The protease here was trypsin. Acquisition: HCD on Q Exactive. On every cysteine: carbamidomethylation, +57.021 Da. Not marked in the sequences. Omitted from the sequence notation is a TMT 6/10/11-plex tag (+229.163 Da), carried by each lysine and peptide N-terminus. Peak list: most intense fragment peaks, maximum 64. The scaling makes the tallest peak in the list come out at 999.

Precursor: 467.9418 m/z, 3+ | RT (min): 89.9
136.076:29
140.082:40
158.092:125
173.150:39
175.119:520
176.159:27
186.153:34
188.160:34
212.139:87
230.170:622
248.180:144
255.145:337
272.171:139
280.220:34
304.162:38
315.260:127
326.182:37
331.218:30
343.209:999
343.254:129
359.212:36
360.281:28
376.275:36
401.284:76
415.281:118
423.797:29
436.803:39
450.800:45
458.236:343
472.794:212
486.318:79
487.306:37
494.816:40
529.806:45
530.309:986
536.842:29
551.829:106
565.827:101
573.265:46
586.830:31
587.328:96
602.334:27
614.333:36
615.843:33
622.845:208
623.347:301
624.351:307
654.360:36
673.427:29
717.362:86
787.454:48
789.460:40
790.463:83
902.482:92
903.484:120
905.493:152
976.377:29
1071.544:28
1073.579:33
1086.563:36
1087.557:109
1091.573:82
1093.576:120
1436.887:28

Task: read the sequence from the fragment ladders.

The precursor, m/z 467.9418 with charge state 3+, has neutral mass 1400.804 Da.

y ladder as read from the C-terminus, with water plus a proton (19.018) as the base:
y1 175.119: +156.101 = R
y2 272.171: +97.052 = P
y3 343.209: +71.038 = A
y4 458.236: +115.027 = D
y5 573.265: +115.029 = D
Spacing between the final y ion and MH+: 828.55 = an unassigned stretch

Together the steps give <828.55>DDAPR, with each open stretch written as its mass.

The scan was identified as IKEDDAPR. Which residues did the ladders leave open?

- (tmt)-IK(tmt)E: calculated 828.547, observed 828.55
Peptide mass: 1400.803 Da (calculated).

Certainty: 99%
Labelled peaks:
158.092	y1-NH3
175.119	y1
230.170	tag ion
255.145	y2-NH3
272.171	y2
315.260	a1
326.182	y3-NH3
343.209	y3
343.254	b1
415.281	b3^2
458.236	y4
472.794	b4^2
487.306	KE internal
530.309	b5^2
565.827	b6^2
573.265	y5
602.334	KED internal
717.362	KEDD internal